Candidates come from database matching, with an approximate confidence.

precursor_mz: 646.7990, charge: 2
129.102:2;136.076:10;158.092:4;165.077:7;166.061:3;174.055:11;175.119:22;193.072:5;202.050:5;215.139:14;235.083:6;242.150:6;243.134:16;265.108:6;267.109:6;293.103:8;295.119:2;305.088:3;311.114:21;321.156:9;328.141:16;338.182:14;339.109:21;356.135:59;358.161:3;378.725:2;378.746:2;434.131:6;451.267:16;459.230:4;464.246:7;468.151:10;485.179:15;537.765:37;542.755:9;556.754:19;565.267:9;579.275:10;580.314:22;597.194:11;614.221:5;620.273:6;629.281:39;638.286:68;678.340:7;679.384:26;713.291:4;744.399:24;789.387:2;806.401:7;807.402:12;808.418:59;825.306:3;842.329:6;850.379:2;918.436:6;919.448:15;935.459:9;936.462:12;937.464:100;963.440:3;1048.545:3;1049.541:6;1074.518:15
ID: W[Dioxidation]HEEVEIYR [0.90]
Mods: dioxidation on W1 | Error: +0.1 ppm | Share of listed intensity explained: 62% | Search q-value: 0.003 | Source protein: Apolipoprotein A-I (APOA1, P15497) | Location: 131-139 | Species: Bos taurus | Observed mass: 1291.583 Da | Order not shown by the fragments: none
Peak labels: 175.119 y1; 338.182 y2; 451.267 y3; 580.314 y4; 679.384 y5; 808.418 y6; 937.464 y7; 1074.518 y8; 537.765 y8(2+); 356.135 b2; 485.179 b3; 614.221 b4; 713.291 b5; 842.329 b6; 158.092 y1-NH3; 321.156 y2-NH3; 919.448 y7-H2O; 328.141 a2; 638.286 precursor-NH3(2+); 215.139 internal-EI-CO; 243.134 internal-EI; 267.109 internal-HE; 358.161 internal-EEV; 136.076 Imm-Y

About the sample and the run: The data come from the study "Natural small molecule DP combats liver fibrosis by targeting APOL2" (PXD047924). Sample: Homo sapiens. Conditions of this sample: strain: LX-2; material: hepatic stellate cell lysate (in vitro labeling); comparison: 20 µM DP-PT probe versus 20 µM DP-PT probe plus 100 µM DP. Protein cleavage by trypsin. Run on Q Exactive, fragmented with HCD.